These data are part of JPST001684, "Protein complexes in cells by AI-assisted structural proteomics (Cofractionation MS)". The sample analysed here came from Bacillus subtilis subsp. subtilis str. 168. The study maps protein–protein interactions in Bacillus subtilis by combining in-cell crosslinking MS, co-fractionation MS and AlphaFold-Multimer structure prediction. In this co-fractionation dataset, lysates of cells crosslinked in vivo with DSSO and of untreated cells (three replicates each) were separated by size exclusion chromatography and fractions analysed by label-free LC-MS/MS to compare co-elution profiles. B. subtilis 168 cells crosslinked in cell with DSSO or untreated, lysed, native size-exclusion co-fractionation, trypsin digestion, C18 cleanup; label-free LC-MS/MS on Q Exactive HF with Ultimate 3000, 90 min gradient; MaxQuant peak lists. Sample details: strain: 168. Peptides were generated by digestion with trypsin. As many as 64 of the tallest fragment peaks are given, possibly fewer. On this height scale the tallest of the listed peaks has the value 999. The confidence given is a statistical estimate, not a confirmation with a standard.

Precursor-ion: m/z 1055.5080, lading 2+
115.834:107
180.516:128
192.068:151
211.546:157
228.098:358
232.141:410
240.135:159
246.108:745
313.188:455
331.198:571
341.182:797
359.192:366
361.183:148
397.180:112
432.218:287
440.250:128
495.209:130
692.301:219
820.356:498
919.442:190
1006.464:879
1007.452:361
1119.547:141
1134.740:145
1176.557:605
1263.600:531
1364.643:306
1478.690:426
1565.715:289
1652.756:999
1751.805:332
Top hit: TGSIVSSNTSGISVQEMAEGR
Match confidence: 0.99
PTMs: none
Calculated monoisotopic mass: 2109.0008 Da
Explained intensity: 83%
Cleavages seen: 16 of 20
Protein: Probable 3-hydroxyacyl-CoA dehydrogenase (fadN, O32178)
Location: 128-148
Fragment assignments:
| m/z | ion |
|---|---|
| 228.10 | b3-H2O |
| 232.14 | y2 |
| 246.11 | b3 |
| 331.20 | a4 |
| 341.18 | b4-H2O |
| 359.19 | b4 |
| 361.18 | y3 |
| 432.22 | y4 |
| 440.25 | b5-H2O |
| 692.30 | y6 |
| 820.36 | y7 |
| 919.44 | y8 |
| 1006.46 | y9 |
| 1119.55 | y10 |
| 1176.56 | y11 |
| 1263.60 | y12 |
| 1364.64 | y13 |
| 1478.69 | y14 |
| 1565.72 | y15 |
| 1652.76 | y16 |
| 1751.81 | y17 |